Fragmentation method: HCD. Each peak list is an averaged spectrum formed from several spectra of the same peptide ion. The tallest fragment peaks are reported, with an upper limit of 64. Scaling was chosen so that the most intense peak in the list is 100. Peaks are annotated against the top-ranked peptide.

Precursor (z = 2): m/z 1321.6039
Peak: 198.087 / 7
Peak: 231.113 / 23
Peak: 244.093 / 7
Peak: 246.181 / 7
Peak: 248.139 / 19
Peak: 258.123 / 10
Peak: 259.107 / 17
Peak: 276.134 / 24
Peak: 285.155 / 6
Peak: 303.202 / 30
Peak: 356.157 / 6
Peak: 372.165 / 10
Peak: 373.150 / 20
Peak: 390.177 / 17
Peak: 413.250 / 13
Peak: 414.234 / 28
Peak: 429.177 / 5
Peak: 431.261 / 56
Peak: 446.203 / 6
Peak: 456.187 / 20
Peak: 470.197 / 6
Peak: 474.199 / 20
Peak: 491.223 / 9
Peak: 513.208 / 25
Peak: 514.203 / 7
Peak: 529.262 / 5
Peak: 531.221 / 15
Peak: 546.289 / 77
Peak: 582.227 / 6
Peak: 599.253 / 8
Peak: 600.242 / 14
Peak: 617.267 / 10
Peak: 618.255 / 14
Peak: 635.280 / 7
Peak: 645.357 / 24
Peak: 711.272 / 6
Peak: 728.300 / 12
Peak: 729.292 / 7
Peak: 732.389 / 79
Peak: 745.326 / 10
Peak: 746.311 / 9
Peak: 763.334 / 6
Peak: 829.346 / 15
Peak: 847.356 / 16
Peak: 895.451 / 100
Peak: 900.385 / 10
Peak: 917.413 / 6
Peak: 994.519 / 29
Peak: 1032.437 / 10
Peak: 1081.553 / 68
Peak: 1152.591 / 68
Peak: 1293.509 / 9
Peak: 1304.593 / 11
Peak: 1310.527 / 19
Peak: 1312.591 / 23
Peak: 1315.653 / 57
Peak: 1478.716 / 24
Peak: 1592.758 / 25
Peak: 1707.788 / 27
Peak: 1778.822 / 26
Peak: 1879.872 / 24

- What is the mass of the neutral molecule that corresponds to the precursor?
  2641.193 Da, the result of (m/z minus 1.00728) times 2.

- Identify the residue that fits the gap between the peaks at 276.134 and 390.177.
  With a residue mass of 114.043, asparagine (N) matches the gap of 114.043.

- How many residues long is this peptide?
  A total of 24 residues.

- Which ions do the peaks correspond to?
  246.18: y2; 303.20: y3; 431.26: y4; 546.29: y5; 645.36: y6; 732.39: y7; 895.45: y8; 994.52: y9; 1081.55: y10; 1152.59: y11; 1315.65: y12; 1478.72: y13; 1592.76: y14; 1707.79: y15; 1778.82: y16; 1879.87: y17; 276.13: b2; 390.18: b3; 491.22: b4; 635.28: b6; 763.33: b7; 413.25: y4-H2O; 414.23: y4-NH3; 529.26: y5-NH3; 258.12: b2-H2O; 259.11: b2-NH3; 372.17: b3-H2O; 373.15: b3-NH3; 474.20: b4-NH3; 531.22: b5-NH3; 617.27: b6-H2O; 618.26: b6-NH3; 745.33: b7-H2O; 746.31: b7-NH3; 847.36: b8-NH3; 917.41: b9-H2O; 1032.44: b10-H2O; 1310.53: b12-NH3; 248.14: a2; 1312.59: prec-H2O^2; 244.09: int(DQ); 285.16: int(QGV)

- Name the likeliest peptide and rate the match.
  QFNTGSQTADNYYASVYSVDQGVK
ID confidence: very strong
Competing matches: none

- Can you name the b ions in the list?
  b2, b3, b4, b6 and b7.

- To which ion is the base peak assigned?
  The ion y8 gives the peak at m/z 895.451; it corresponds to the last 8 residues (YSVDQGVK), charge 1+.

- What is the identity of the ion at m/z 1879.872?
  What appears at m/z 1879.872 is y17, namely the last 17 residues (TADNYYASVYSVDQGVK), charge 1+.

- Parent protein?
  Uncharacterized sulfatase YdeN (ydeN, P77318), residues 300 to 323.